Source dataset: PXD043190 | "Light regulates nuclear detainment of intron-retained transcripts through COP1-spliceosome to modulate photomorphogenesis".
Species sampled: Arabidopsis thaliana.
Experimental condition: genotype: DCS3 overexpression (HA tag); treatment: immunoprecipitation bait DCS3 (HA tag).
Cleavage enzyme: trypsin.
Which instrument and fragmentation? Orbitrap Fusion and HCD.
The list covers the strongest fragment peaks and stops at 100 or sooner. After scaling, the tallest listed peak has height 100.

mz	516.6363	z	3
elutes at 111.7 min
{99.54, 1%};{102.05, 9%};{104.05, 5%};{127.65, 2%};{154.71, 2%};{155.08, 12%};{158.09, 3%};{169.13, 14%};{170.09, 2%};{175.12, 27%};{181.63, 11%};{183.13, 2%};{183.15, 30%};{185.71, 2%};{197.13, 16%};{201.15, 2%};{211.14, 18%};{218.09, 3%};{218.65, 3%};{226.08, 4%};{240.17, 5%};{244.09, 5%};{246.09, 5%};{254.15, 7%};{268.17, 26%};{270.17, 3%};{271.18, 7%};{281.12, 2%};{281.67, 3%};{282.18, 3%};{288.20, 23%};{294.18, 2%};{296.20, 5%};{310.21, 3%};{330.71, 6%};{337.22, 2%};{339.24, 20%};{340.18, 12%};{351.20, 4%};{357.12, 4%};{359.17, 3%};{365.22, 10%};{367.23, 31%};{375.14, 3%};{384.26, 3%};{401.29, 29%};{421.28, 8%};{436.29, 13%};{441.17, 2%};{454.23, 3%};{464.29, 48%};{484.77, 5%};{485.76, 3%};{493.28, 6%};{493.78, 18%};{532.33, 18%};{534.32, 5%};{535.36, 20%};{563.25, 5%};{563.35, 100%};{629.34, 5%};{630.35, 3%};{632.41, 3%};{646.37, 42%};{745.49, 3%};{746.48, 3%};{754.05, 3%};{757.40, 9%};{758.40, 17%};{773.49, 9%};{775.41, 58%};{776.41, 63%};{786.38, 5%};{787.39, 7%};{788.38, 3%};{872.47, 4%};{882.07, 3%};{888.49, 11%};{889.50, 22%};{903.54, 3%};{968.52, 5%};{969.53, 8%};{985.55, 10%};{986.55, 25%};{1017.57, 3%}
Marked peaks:
| m/z | ion |
|---|---|
| 175.12 | y1 +R |
| 288.20 | y2 +L |
| 401.29 | y3 +I |
| 201.15 | y3^2 |
| 532.33 | y4 +M |
| 646.37 | y5 +N |
| 775.41 | y6 +E |
| 888.49 | y7 +I |
| 985.55 | y8 +P |
| 493.28 | y8^2 |
| 197.13 | b2 +VP |
| 254.15 | b3 +G |
| 367.23 | b4 +L |
| 464.29 | b5 +P |
| 563.35 | b6 +V |
| 773.49 | b8 +PI |
| 158.09 | y1-NH3 |
| 271.18 | y2-NH3 |
| 384.26 | y3-NH3 |
| 629.34 | y5-NH3 |
| 757.40 | y6-H2O |
| 968.52 | y8-NH3 |
| 484.77 | y8-NH3^2 |
| 169.13 | a2 |
| 339.24 | a4 |
| 436.29 | a5 |
| 535.36 | a6 |
| 745.49 | a8 |
| 155.08 | int. PG |
| 183.15 | int. LP-CO |
| 211.14 | int. LP |
| 218.09 | int. NM-CO |
| 226.08 | int. EN-H2O |
| 244.09 | int. EN |
| 246.09 | int. NM |
| 268.17 | int. PGL |
| 294.18 | int. PVP |
| 310.21 | int. LPV |
| 340.18 | int. PIE |
| 359.17 | int. NMI |
| 365.22 | int. PGLP |
| 454.23 | int. PIEN |
| 102.05 | Imm-E |
| 104.05 | Imm-M |
Match: VPGLPVPIENMILR (0.99)
Molecular formula: C71H122N18O18S
Share of listed intensity explained: 71%
Bond coverage: 12 of 13
Measured neutral mass: 1546.887 Da